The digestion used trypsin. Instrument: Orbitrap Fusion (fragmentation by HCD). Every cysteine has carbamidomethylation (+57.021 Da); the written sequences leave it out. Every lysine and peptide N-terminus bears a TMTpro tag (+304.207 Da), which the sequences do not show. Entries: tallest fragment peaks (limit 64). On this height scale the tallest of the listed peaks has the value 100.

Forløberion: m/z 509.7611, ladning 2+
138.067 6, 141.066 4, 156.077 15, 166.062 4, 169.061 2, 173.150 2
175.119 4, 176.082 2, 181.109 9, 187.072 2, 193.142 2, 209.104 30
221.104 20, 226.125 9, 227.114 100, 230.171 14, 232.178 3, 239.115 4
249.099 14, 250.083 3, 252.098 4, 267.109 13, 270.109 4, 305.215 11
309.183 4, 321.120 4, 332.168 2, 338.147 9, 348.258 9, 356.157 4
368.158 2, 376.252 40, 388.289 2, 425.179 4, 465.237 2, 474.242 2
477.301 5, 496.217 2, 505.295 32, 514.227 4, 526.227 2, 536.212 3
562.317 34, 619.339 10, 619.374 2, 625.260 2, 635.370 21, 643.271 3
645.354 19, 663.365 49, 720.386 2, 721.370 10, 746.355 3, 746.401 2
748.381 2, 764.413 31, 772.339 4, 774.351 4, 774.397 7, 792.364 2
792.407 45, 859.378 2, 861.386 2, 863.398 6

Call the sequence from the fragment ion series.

Neutral precursor mass: 1017.508 Da, from m/z 509.7611 at charge 2+.

y series, C-terminal end first, starting from the mass of water plus a proton (19.018):
y2 227.114: +208.096 = perhaps A + H (order unknown)
y3 356.157: +129.043 = E
y5 514.227: +158.070 = perhaps A + S, or G + T (order unknown)
y6 643.271: +129.044 = E
Remainder from the last y ion to MH+: 375.24 = A with the terminal +304.21

The b-ion series, read from the N-terminus, with a start of 1.007 (one proton):
b1 376.252: +375.245 = A with the terminal +304.21
b2 505.295: +129.043 = E
b3 562.317: +57.022 = G
b4 663.365: +101.048 = T
b5 792.407: +129.042 = E
From the final b ion to the full peptide (MH+, water subtracted): 208.10 = perhaps A + H (order unknown)

The steps fix AEGTE{208.096}, where a mass stands for residues that they leave open.

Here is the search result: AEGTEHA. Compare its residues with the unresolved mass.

208.096: HA, 208.096 by calculation
Whole peptide: calculated 1017.505 Da, measured 1017.508.

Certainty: 99%
Marked peaks: internal-EG-H2O = 169.061 | internal-EG = 187.072 | y2-H2O = 209.104 | y2 = 227.114 | internal-EH-CO = 239.115 | internal-EH-H2O = 249.099 | internal-EH = 267.109 | intact tag = 305.215 | y3-H2O = 338.147 | a1 = 348.258 | y3 = 356.157 | internal-TEH = 368.158 | b1 = 376.252 | internal-GTEH = 425.179 | b6++ = 465.237 | a2 = 477.301 | y5-H2O = 496.217 | b2 = 505.295 | y5 = 514.227 | b3 = 562.317 | y6-H2O = 625.260 | a4 = 635.370 | y6 = 643.271 | b4-H2O = 645.354 | b4 = 663.365 | a5 = 764.413 | b5-H2O = 774.397 | b5 = 792.407